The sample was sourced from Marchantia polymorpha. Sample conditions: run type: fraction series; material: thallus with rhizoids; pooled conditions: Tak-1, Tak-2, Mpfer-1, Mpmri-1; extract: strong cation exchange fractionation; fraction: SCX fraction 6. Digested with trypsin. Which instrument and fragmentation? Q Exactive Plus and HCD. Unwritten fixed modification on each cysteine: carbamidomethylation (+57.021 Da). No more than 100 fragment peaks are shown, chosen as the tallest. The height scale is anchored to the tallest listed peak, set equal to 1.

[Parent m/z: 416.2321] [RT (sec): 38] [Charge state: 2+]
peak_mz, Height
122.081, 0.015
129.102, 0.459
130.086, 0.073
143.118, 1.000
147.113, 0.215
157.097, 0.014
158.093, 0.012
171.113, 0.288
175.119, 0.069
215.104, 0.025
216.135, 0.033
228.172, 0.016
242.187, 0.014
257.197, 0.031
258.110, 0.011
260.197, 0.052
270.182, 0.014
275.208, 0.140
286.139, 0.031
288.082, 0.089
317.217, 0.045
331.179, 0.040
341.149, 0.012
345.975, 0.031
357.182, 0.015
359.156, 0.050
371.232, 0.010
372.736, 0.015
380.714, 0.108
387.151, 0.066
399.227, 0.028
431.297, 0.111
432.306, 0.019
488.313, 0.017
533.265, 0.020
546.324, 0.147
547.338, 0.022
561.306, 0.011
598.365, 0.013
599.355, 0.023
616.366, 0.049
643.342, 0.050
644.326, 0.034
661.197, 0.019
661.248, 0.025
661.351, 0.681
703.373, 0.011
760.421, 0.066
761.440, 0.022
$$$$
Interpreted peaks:
y1	147.11
y2	275.21
y4	431.30
y5	546.32
y6	661.35
y6++	331.18
y7	760.42
y7++	380.71
b2	171.11
b3	286.14
y1-H2O	129.10
y1-NH3	130.09
y2-H2O	257.20
y6-H2O	643.34
y6-NH3	644.33
a2	143.12
internal GV	157.10
internal VD	215.10
internal VK	228.17
internal DDG	288.08
internal VDDG	387.15
Interpretation: AVDDGVKK (confidence 99%)
Precursor error: -0.2 ppm
Matched intensity: 84%
Bonds covered: 6 of 7
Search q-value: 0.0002
Measured neutral mass: 830.450 Da
Residues the ladder does not order: G5-V6